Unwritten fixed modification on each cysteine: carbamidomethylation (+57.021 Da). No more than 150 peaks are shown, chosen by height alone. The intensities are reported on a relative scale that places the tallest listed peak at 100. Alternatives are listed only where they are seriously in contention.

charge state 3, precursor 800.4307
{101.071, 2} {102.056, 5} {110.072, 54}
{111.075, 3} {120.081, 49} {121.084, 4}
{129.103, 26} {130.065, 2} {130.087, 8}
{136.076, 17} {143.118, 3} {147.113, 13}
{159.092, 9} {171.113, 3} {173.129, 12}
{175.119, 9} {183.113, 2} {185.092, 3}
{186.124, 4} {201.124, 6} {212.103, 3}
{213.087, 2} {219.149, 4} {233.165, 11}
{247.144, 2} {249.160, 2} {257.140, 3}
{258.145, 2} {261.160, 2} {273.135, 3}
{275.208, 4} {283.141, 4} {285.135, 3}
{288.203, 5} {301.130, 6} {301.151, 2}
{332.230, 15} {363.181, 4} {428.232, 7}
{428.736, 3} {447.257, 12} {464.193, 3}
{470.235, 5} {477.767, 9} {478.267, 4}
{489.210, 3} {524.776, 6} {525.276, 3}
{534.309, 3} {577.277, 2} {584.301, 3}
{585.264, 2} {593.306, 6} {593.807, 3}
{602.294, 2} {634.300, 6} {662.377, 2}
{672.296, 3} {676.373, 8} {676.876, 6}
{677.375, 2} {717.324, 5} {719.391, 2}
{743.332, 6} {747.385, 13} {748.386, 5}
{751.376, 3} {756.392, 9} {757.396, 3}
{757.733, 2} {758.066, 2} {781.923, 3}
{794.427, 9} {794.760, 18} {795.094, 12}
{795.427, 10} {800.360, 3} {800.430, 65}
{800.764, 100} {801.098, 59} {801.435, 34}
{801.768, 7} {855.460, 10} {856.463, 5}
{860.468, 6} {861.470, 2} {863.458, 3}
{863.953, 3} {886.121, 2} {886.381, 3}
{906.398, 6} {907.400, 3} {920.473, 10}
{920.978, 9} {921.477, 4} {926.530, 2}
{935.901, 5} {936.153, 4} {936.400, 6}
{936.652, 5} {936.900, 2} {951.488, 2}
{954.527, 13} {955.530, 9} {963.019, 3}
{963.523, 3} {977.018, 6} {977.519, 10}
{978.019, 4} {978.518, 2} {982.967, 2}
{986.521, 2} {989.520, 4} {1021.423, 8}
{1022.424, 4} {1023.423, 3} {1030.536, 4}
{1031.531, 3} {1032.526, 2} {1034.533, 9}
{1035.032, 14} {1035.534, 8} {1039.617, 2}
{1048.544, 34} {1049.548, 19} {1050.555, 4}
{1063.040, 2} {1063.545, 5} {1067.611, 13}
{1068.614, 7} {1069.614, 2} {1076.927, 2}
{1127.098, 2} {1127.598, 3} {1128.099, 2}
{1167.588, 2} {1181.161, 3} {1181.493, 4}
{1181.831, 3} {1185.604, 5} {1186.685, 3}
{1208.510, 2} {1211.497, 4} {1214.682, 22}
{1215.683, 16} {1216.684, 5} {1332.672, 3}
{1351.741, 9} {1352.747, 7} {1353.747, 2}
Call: RDLEIEVVLFHPNYNIN[+0.9840]GKK
How sure: 0.99
Modified residues: deamidation on N17; Chemical formula: C109H171N29O32; Precursor error: +2.4 ppm; Share of listed intensity explained: 78%; Bonds covered: 14 of 19; Protein's organism: Homo sapiens; Order not shown by the fragments: R1-E6
Annotation: 102.056 (imm E), 110.072 (imm H), 111.075 (imm H isotope), 120.081 (imm F), 121.084 (imm F isotope), 129.103 (y1-H2O), 130.087 (y1-NH3), 136.076 (imm Y), 147.113 (y1), 186.124 (int. GK), 212.103 (int. PN), 233.165 (int. LF-CO), 257.140 (int. FH-CO), 261.160 (int. LF), 275.208 (y2), 285.135 (int. FH), 301.151 (int. N[+0.9840]GK), 332.230 (y3), 428.232 (b7 2+), 428.736 (b7 2+ isotope), 447.257 (y4), 477.767 (b8 2+), 478.267 (b8 2+ isotope), 489.210 (int. PNYN), 524.776 (y9 2+), 525.276 (y9 2+ isotope), 534.309 (b9 2+), 593.306 (y10 2+), 593.807 (y10 2+ isotope), 602.294 (int. PNYNI), 676.373 (b11 2+), 676.876 (b11 2+ isotope), 677.375 (b11 2+ 2nd isotope), 717.324 (int. PNYNIN[+0.9840]), 756.392 (b6), 757.396 (b6 isotope), 781.923 (b13 2+), 794.427 (precursor-H2O 3+), 794.760 (precursor-NH3 3+), 795.094 (precursor-NH3 3+ isotope), 795.427 (precursor-NH3 3+ 2nd isotope), 800.430 (precursor 3+), 800.764 (precursor 3+ isotope), 801.098 (precursor 3+ 2nd isotope), 801.435 (precursor 3+ 3rd isotope), 855.460 (b7), 856.463 (b7 isotope), 863.458 (b14 2+), 863.953 (b14 2+ isotope), 920.473 (b15 2+), 920.978 (b15 2+ isotope), 921.477 (b15 2+ 2nd isotope), 926.530 (a8), 951.488 (y8), 954.527 (b8), 955.530 (b8 isotope), 977.018 (b16 2+), 977.519 (b16 2+ isotope), 978.019 (b16 2+ 2nd isotope), 978.518 (b16 2+ 3rd isotope), 1034.533 (b17 2+), 1035.032 (b17 2+ isotope), 1035.534 (b17 2+ 2nd isotope), 1039.617 (a9), 1048.544 (y9), 1049.548 (y9 isotope), 1050.555 (y9 2nd isotope), 1063.040 (b18 2+), 1063.545 (b18 2+ isotope), 1067.611 (b9), 1068.614 (b9 isotope), 1069.614 (b9 2nd isotope), 1127.098 (b19 2+), 1127.598 (b19 2+ isotope), 1128.099 (b19 2+ 2nd isotope), 1185.604 (y10), 1186.685 (a10), 1214.682 (b10), 1215.683 (b10 isotope), 1216.684 (b10 2nd isotope), 1332.672 (y11), 1351.741 (b11), 1352.747 (b11 isotope), 1353.747 (b11 2nd isotope)

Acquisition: The sample is from Homo sapiens. The sample: material: blood plasma. The protease here was trypsin. These are HCD spectra.